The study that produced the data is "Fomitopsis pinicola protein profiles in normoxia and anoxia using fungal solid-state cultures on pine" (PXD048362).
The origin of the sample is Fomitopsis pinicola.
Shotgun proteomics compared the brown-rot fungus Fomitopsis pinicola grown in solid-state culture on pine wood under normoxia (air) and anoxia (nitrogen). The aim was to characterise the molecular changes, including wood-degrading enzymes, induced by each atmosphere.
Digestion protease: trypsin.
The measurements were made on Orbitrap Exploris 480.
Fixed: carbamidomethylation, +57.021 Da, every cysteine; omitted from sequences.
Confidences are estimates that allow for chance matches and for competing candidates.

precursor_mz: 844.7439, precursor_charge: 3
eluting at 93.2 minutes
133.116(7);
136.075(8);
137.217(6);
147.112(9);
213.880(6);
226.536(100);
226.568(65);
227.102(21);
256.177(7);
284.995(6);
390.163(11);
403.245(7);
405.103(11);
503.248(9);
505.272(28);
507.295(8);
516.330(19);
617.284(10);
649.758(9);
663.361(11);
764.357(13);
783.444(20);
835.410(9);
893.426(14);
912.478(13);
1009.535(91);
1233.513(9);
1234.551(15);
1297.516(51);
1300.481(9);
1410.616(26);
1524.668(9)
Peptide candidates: {"RVFIM(+15.99)DDCEDLIPEYLNFVK": "99%"}
Molecular formula: C114H174N26O35S2
Precursor error: +0.9 ppm
Intensity explained: 59%
Bonds covered: 12 of 19
Fragment assignments:
133.116(7) = unassigned;
136.075(8) = imm. Y;
137.217(6) = unassigned;
147.112(9) = y1;
213.880(6) = unassigned;
226.536(100) = unassigned;
226.568(65) = unassigned;
227.102(21) = internal PE;
256.177(7) = b2;
284.995(6) = unassigned;
390.163(11) = internal PEY;
403.245(7) = b3;
405.103(11) = unassigned;
503.248(9) = internal IPEY;
505.272(28) = y8^2;
507.295(8) = y4;
516.330(19) = b4;
617.284(10) = unassigned;
649.758(9) = unassigned;
663.361(11) = b5;
764.357(13) = internal PEYLNF;
783.444(20) = y6;
835.410(9) = unassigned;
893.426(14) = b7;
912.478(13) = y7;
1009.535(91) = y8;
1233.513(9) = b10-64;
1234.551(15) = unassigned;
1297.516(51) = b10;
1300.481(9) = unassigned;
1410.616(26) = b11;
1524.668(9) = unassigned